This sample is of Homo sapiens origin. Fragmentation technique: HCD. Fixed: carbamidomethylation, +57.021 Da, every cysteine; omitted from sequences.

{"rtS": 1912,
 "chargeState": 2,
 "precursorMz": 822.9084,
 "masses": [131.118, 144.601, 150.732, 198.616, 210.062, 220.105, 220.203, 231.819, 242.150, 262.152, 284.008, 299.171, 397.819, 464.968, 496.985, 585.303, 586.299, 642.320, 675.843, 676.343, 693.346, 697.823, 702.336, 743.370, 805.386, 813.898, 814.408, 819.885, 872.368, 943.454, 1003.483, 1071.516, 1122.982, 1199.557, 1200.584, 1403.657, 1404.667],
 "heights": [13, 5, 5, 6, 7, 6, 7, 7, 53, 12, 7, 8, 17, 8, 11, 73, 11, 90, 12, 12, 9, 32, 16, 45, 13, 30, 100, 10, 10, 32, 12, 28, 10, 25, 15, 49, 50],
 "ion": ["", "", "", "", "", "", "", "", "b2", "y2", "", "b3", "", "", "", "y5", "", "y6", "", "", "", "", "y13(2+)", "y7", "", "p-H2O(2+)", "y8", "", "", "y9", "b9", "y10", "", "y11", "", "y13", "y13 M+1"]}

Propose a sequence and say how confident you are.
LQGFQQEATGPPESR 99%